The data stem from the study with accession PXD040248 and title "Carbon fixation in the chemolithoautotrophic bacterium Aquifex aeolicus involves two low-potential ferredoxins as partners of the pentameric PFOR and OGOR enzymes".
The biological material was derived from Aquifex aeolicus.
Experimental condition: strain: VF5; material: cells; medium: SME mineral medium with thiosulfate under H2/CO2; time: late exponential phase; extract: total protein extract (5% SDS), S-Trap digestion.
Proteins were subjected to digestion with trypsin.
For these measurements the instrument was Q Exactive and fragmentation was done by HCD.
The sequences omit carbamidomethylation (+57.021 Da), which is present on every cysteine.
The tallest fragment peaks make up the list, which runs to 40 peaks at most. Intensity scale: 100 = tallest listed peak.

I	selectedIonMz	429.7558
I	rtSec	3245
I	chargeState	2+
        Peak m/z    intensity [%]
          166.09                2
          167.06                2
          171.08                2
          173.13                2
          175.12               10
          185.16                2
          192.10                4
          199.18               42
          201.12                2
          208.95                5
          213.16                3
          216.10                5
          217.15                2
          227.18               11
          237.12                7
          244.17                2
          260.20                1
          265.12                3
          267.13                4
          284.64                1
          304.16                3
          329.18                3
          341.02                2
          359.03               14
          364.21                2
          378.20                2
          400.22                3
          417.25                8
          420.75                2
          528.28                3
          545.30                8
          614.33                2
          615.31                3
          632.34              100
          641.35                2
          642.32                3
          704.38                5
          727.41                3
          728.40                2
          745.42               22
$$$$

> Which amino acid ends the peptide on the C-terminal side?
Arginine (R).

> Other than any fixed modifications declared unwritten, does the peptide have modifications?
None to report.

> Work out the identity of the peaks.
173.13 -> internal LS-CO | 175.12 -> y_1 | 199.18 -> a_2 | 201.12 -> internal LS | 216.10 -> internal SQ | 227.18 -> b_2 | 304.16 -> y_2 | 329.18 -> internal LSQ | 364.21 -> y_6-H2O++ | 400.22 -> y_3-NH3 | 417.25 -> y_3 | 420.75 -> parent-H2O++ | 528.28 -> y_4-NH3 | 545.30 -> y_4 | 614.33 -> y_5-H2O | 615.31 -> y_5-NH3 | 632.34 -> y_5 | 727.41 -> y_6-H2O | 745.42 -> y_6

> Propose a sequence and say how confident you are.
1) LLSQLER - almost certain